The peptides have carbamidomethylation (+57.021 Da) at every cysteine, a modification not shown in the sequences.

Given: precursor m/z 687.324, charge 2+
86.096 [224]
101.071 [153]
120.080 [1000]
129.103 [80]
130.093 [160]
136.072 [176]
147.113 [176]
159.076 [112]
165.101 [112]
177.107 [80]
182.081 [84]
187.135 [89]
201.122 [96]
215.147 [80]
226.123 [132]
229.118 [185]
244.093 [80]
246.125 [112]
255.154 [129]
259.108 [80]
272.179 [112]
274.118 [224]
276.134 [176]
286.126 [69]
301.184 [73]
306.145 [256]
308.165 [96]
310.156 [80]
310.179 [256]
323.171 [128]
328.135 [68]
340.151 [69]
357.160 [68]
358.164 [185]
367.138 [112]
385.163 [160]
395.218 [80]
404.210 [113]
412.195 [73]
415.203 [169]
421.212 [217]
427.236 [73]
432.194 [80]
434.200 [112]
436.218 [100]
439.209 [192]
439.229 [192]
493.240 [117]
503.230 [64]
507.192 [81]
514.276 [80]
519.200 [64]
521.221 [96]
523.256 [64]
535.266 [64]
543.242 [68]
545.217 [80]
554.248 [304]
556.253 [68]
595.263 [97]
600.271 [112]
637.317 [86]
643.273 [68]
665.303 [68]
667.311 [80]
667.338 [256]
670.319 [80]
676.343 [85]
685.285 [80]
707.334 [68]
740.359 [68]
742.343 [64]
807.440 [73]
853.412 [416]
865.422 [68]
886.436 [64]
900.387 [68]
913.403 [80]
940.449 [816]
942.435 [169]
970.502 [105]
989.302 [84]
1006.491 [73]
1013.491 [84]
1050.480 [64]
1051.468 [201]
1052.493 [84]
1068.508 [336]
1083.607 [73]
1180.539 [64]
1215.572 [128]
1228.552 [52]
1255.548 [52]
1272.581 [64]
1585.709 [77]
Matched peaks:
imm(F): 120.080
y7: 940.449
y6: 853.412
y8: 1068.508
y4: 554.248
b3: 306.145
y2: 310.179
y5: 667.338
imm(L/I): 86.096
internal SW: 274.118
y3-H2O: 421.212
y8-NH3: 1051.468
internal LDE: 358.164
internal LD: 229.118
y1: 147.113
internal FQ: 276.134
imm(Q): 101.071
y9: 1215.572
b4: 434.200
b2: 159.076
internal SW-CO: 246.125
internal LD-CO: 201.122
y1-H2O: 129.103
internal LDE-H2O: 340.151
b5-H2O: 503.230
y8-H2O: 1050.480
y10: 1272.581
y10-NH3: 1255.548
Peptide call: TGFQSWLDEYK
P(correct): 0.99
Mods: none
Calculated mass: 1372.6299 Da
Backbone bonds with an ion: 9 of 10
Measured neutral mass: 1372.633 Da
Order not fixed by the main ion series: D8-E9

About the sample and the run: In terms of species, the sample is from Schistosoma haematobium. Adult/egg ES from 72 h serum-free Basch culture, tegument by freeze/thaw/vortex, SEA by urea/SDS lysis; OFFGEL fractionation (24 fractions) or in-solution trypsin digest; C18 nanoLC, TripleTOF 5600 DDA (IDA, top 20). Conditions of this sample: run type: fraction series; strain: Egyptian strain; extract: OFFGEL fraction, trypsin digest; fraction: 8. The protein sample was treated with trypsin for digestion. Spectrometer: TripleTOF 5600.